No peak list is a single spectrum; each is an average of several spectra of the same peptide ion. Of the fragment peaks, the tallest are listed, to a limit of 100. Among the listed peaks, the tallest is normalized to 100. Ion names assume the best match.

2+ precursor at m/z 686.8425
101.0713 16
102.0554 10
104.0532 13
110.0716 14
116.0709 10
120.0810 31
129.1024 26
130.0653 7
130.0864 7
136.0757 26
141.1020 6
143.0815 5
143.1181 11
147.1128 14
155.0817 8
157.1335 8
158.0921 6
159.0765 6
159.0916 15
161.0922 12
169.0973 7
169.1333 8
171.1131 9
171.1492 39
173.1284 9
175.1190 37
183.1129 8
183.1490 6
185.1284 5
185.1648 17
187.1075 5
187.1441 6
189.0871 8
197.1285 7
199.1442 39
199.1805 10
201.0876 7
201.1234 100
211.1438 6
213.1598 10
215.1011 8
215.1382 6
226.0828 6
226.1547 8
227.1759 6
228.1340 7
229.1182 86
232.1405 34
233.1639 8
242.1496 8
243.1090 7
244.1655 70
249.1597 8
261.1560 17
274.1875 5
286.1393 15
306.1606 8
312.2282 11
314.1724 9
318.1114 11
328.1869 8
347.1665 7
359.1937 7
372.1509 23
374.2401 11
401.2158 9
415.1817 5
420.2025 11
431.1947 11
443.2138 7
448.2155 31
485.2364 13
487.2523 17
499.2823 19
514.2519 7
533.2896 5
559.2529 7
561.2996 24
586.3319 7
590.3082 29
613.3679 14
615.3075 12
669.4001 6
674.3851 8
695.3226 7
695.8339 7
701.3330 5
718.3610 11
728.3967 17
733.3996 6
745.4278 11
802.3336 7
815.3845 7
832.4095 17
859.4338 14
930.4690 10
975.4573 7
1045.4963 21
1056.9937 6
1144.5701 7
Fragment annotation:
| m/z | ion |
|---|---|
| 147.1128 | y1 +K |
| 244.1655 | y2 +P |
| 359.1937 | y3 +D |
| 487.2523 | y5 +GA |
| 615.3075 | y6 +Q |
| 728.3967 | y7 +I |
| 859.4338 | y8 +M |
| 930.4690 | y9 +A |
| 1045.4963 | y10 +D |
| 1144.5701 | y11 +V |
| 229.1182 | b2 +DL |
| 328.1869 | b3 +V |
| 443.2138 | b4 +D |
| 514.2519 | b5 +A |
| 129.1024 | y1-H2O |
| 130.0864 | y1-NH3 |
| 226.1547 | y2-H2O |
| 201.1234 | a2 |
| 286.1393 | internal VDA |
| 318.1114 | internal DAM |
| 372.1509 | internal QGAD |
| 431.1947 | internal DAMI |
| 101.0713 | immonium Q |
| 104.0532 | immonium M |
Proposed peptide: DLVDAMIQGADPK, 99%
Elemental formula: C58H97N15O21S; Calculated mass: 1371.6704 Da; Intensity explained: 38%; Bonds covered: 10 of 12; Source protein: Dihydroxy-acid dehydratase (ilvD, P05791)

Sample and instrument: Species of origin: Escherichia coli. Fragmentation type: HCD.